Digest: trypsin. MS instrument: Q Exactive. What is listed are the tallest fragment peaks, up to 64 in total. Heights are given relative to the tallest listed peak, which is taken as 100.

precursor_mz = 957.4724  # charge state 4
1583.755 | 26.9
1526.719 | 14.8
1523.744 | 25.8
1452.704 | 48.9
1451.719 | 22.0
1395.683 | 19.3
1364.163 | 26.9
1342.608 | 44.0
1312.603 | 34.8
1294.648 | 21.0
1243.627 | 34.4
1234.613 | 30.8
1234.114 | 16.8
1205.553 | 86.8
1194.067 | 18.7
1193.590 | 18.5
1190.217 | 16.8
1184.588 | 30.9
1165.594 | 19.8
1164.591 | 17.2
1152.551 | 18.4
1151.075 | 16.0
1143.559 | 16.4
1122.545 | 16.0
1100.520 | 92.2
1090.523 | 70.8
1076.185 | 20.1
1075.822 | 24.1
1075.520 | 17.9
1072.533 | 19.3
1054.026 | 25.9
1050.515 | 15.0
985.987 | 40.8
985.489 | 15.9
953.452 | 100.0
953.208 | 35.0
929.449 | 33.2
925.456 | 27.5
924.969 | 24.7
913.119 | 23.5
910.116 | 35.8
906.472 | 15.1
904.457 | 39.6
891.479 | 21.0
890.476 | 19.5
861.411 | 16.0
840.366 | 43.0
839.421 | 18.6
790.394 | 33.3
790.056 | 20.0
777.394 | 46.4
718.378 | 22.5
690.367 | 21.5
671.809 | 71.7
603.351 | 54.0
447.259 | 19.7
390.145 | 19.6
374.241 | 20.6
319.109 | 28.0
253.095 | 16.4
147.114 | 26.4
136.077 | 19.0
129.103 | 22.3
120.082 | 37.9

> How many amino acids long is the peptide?
33 residues long.

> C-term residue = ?
The residue is lysine (K).

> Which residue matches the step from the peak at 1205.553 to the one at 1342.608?
gap=137.055; residue=histidine (H); residue mass=137.059

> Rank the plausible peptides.
* YRNENYLFPDTIGHHIQSVTVHDGEWDTQGGIK (90%)

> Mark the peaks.
ion	m/z
imm F	120.082
y1-H2O	129.103
imm Y	136.077
y1	147.114
internal-HD	253.095
y4	374.241
y6	603.351
y12++	671.809
y7	718.378
b6	840.366
y8	904.457
b23+++	913.119
a7	925.456
b15++	929.449
precursor-NH3++++	953.208
b7	953.452
y18++	985.489
b16++	985.987
y19++	1054.026
a8	1072.533
b27+++	1075.520
y10	1090.523
b8	1100.520
y20++	1122.545
y21++	1151.075
b20-H2O++	1184.588
b20++	1193.590
y11	1205.553
b21-H2O++	1234.114
b21-NH3++	1234.613
b10	1312.603
y12	1342.608
y25++	1364.163
b12	1526.719
b13	1583.755

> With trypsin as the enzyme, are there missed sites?
Cleavage was missed after R2, for a total of 1.

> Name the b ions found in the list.
b6, b7, b8, b10, b12, b13, b15, b16, b20, b23 and b27.